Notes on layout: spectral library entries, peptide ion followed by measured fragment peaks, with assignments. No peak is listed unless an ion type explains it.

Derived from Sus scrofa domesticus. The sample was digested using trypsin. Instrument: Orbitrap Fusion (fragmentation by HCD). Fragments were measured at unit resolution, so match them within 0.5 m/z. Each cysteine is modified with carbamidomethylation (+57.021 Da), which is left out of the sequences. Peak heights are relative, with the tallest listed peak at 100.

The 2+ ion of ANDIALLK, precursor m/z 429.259
129.1 100 y1-H2O
147.0 89 y1
169.0 66 b2-NH3
260.2 100 y2
283.1 14 b3-H2O
284.1 37 b3-NH3
355.1 12 y3-H2O
373.3 52 y3
444.3 82 y4
445.4 15 y4 isotope
557.5 23 y5
672.3 33 y6
Reliability: 99%

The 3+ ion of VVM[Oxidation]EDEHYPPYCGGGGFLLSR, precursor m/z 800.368
346.3 9 b3
488.5 12 y4
503.4 9 y10-H2O++
510.3 15 b8++
559.2 9 b9++
642.6 18 y12++ or y17+++
691.2 81 y13++
692.6 12 y6
749.7 19 y7
750.6 8 y7 isotope
806.7 35 y8
807.8 15 y8 isotope
856.5 23 b7
863.7 100 y9
864.7 30 y9 isotope
1019.7 34 b8
1020.6 12 b8 isotope
1023.8 66 y10
1024.7 23 y10 isotope
1101.5 16 y19++
1186.8 18 y11
1187.9 10 y11 isotope
1283.9 14 y12
1381.0 52 y13
1382.0 36 y13 isotope
Reliability: 99%

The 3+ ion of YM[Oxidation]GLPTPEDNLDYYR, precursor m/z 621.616
136.0 56 Imm-Y
175.1 49 y1
311.3 30 b2
338.3 18 y2
368.3 63 b3
369.2 15 b3 isotope
453.4 63 b8++
481.3 60 b4
501.4 100 y3
502.3 19 y3 isotope
593.1 23 y9++
616.5 82 y4
617.5 35 y4 isotope
661.5 30 b6-H2O
679.5 16 b6
729.6 41 y5
730.6 14 y5 isotope
843.6 50 y6
844.6 14 y6 isotope
958.7 50 y7
959.7 21 y7 isotope
1087.7 34 y8
1184.8 24 y9
Reliability: 99%

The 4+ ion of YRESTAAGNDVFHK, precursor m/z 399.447
129.1 78 y1-H2O
136.1 100 Imm-Y
147.0 34 y1
266.1 60 y2-H2O or y4++
284.1 63 y2
320.2 31 b2
421.2 32 a3
431.3 57 y3
432.2 23 y3 isotope
444.4 16 y8++
449.2 25 b3
518.3 41 b4-H2O
530.3 22 y4 or y10++
536.3 44 b4
619.3 46 b5-H2O
637.3 18 b5
645.3 26 y5
708.4 16 b6
816.5 33 y7
817.5 15 y7 isotope
Reliability: 99%

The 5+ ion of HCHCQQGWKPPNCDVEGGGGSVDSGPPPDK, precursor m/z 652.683
129.1 40 y1-H2O
159.1 29 Imm-W
244.2 32 y2-H2O
262.1 31 y2
298.1 46 b2
359.2 67 y3
426.3 35 b6++
456.3 89 y4
547.8 45 b8++
553.3 100 y5
554.3 48 y5 isotope
610.4 62 y6
635.7 49 b15+++
697.5 78 y7
698.5 26 y7 isotope
766.1 32 b12++
812.3 100 y8
813.3 66 y8 isotope
903.6 53 b14++
953.0 52 b15++
1017.6 50 b16++
1222.7 30 b9
Reliability: 99%